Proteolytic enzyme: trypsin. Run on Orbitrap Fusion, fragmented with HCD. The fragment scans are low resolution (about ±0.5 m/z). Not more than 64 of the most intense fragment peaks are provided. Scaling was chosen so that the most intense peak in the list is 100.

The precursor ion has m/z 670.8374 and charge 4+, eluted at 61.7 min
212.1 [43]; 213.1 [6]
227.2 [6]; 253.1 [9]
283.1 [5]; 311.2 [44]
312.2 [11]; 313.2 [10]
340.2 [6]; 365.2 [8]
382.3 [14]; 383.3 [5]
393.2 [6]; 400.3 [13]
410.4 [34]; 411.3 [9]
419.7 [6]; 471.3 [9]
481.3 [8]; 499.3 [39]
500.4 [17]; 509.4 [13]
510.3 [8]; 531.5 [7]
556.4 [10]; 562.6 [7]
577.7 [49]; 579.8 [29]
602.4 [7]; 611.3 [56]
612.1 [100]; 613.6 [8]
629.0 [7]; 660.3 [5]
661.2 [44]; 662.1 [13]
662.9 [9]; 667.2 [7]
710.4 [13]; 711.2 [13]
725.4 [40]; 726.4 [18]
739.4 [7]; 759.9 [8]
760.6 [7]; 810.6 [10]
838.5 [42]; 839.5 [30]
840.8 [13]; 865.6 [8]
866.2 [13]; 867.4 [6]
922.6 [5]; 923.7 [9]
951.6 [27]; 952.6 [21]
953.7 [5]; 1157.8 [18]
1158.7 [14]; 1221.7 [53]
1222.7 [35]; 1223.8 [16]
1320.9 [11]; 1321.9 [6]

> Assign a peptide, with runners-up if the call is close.
HDFVPELIPNVVVPSDM[Oxidation]DELKDR (confidence 99%)

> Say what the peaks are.
531.5  y4
660.3  y5
922.6  y7
1221.7  y10
611.3  y10(2+)
661.2  y11(2+)
710.4  y12(2+)
759.9  y13(2+)
865.6  y15(2+)
577.7  y15(3+)
253.1  b2
400.3  b3
499.3  b4
725.4  b6
838.5  b7
951.6  b8
382.3  b3-H2O
481.3  b4-H2O
471.3  a4
923.7  a8
810.6  a7 or y21(3+)
500.4  b4 iso1
726.4  b6 iso1
952.6  b8 iso1
1222.7  y10 iso1

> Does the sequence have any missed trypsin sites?
No cut occurred after K21, so the count is 1.

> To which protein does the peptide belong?
ATP-dependent RNA helicase DEAH11, chloroplastic (At4g01020, P0CE10), residues 156 to 178; it is shared, with other genes numbering 2.

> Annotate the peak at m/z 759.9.
You are looking at y13(2+) at m/z 759.9, which corresponds to the last 13 residues (VVVPSDMDELKDR), charge 2+.

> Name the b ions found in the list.
b2, b3, b4, b6, b7 and b8.